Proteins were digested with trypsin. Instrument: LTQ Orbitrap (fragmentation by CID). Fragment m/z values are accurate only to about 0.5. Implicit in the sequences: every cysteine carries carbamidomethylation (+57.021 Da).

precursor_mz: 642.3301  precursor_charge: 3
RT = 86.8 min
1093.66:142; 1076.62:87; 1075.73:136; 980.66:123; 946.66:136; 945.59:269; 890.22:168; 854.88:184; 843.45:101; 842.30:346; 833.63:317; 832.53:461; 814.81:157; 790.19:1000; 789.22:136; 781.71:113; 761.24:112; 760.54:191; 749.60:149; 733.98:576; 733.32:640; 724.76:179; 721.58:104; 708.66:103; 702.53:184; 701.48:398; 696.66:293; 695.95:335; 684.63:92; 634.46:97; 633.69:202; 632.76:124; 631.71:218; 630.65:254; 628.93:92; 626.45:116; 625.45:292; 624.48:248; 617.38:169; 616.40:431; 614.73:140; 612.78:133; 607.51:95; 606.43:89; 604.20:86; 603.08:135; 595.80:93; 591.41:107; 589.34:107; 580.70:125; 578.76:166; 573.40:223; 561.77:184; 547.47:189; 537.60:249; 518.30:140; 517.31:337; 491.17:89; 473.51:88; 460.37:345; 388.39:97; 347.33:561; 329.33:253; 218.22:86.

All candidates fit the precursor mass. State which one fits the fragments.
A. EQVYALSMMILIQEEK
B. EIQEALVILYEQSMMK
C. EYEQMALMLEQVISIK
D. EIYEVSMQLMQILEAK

Option D: EIYEVSMQLMQILEAK.

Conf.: almost certain
Peaks accounted for: y2 at 218.22 | y3 at 347.33 | y4 at 460.37 | y8²⁺ at 473.51 | b4-H2O at 517.31 | b4-H2O iso1 at 518.30 | y9²⁺ at 537.60 | b9²⁺ at 547.47 | y5 at 573.40 | y10²⁺ at 603.08 | b10²⁺ at 612.78 | b5-H2O at 616.40 | b5-H2O iso1 at 617.38 | y12²⁺ at 695.95 | y6 at 701.48 | y6 iso1 at 702.53 | b12²⁺ at 733.32 | y13²⁺ at 760.54 | b13²⁺ at 790.19 | y7 at 832.53 | y7 iso1 at 833.63 | y14²⁺ at 842.30 | y8 at 945.59 | y8 iso1 at 946.66 | b9 at 1093.66